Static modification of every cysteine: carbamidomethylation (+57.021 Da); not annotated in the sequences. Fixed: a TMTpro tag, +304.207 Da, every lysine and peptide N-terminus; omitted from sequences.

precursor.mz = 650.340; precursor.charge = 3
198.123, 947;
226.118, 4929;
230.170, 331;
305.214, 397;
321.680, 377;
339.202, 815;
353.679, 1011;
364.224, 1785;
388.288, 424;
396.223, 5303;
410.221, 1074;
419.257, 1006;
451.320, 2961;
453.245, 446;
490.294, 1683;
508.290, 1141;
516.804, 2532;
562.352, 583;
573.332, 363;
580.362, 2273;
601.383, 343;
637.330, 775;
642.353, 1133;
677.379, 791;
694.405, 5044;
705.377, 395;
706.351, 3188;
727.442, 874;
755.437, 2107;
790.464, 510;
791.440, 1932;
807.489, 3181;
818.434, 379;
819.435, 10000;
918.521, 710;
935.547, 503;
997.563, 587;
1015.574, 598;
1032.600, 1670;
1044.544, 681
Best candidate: NAM(ox)S(ph)LPQLNEK [99%]
Mods: oxidation on M3 and phosphorylation on S4
Formula: C68[13C]14H140N17[15N]4O28PS
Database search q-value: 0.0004
From protein: Cdc42 effector protein 4 (CDC42EP4, Q9H3Q1)
Peak annotations:
ion	m/z
int PQ-CO	198.123
int PQ	226.118
whole tag	305.214
int LPQ	339.202
b1	419.257
y1	451.320
int PQLN	453.245
b2	490.294
y6-NH3^2	508.290
y6^2	516.804
y2-H2O	562.352
b3-CH4SO	573.332
y2	580.362
b3	637.330
y3-NH3	677.379
y3	694.405
b4-H3PO4	706.351
y4-NH3	790.464
y4	807.489
b5-H3PO4	819.435
y5-NH3	918.521
y5	935.547
y6-NH3	1015.574
y6	1032.600
b7-H3PO4	1044.544

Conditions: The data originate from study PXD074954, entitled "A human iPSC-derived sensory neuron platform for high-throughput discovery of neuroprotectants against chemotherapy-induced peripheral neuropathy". Organism of origin: Homo sapiens. Sample details: run type: fraction series; extract: Fe-NTA phosphopeptide enrichment; fraction: 17. Protease for the digest: trypsin. Instrument: Orbitrap Ascend; fragmentation: HCD.